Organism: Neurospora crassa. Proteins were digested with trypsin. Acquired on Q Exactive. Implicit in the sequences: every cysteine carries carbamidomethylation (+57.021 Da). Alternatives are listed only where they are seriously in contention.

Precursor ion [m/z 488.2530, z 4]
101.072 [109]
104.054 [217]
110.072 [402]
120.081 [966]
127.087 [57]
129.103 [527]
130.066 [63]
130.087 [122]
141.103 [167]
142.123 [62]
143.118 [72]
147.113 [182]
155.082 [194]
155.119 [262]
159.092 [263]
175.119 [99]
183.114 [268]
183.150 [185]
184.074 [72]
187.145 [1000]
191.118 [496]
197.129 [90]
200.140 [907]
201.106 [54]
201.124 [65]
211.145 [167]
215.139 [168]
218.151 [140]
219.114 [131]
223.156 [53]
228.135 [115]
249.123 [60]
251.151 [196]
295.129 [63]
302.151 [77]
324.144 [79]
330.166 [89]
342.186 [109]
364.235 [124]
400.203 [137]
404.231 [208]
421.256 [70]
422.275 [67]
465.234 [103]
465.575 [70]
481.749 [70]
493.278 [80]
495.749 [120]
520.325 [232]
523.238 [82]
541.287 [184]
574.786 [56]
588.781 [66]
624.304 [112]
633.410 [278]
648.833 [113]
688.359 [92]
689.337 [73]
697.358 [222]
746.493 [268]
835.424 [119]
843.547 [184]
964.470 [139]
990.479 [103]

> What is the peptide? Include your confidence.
{"NITLDPGFKEFFHWAK": 0.99}

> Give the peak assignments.
120.08 is imm F | 200.14 is a2 | 129.10 is y1-H2O | 110.07 is imm H | 159.09 is imm W | 697.36 is y11²⁺ | 404.23 is y3 | 541.29 is y4 | 147.11 is y1 | 218.15 is y2 | 964.47 is y7 | 130.09 is y1-NH3 | 835.42 is y6 | 228.14 is b2 | 648.83 is y10²⁺ | 688.36 is y5 | 330.17 is TLD internal | 302.15 is PGF internal | 201.12 is y2-NH3